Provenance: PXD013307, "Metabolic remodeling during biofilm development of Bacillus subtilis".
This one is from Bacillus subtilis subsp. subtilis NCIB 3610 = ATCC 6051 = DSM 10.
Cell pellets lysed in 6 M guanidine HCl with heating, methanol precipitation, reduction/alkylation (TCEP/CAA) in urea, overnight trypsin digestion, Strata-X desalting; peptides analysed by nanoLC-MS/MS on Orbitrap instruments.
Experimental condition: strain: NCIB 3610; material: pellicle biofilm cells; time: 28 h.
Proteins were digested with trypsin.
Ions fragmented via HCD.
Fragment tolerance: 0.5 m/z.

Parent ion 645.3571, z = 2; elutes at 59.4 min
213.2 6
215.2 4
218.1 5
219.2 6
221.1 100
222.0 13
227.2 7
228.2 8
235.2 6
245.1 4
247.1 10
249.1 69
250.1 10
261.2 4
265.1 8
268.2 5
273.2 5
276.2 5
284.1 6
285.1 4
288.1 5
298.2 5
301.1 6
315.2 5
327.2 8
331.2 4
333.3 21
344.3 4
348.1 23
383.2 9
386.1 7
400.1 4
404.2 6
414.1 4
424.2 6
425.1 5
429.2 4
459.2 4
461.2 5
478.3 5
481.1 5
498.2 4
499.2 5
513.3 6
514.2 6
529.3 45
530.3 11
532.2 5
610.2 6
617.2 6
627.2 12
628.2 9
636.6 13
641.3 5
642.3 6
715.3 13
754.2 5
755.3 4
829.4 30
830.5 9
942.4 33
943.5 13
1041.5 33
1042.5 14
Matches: {"TFVINWPVWK": "firm, 99%"}
Modifications: none
Theoretical neutral mass: 1288.6968 Da
Matched intensity: 61%
Source protein: Polyketide synthase PksM (pksM, P40872)
Residues: 3314-3323
Organism: Bacillus subtilis
Measured neutral mass: 1288.700 Da
Peak assignments:
221.1 → a2
249.1 → b2
315.2 → y2-H2O
333.3 → y2
348.1 → b3
414.1 → y3-H2O
461.2 → b4
529.3 → y4
530.3 → y4 isotope
636.6 → parent-H2O++
715.3 → y5
829.4 → y6
830.5 → y6 isotope
942.4 → y7
943.5 → y7 isotope
1041.5 → y8
1042.5 → y8 isotope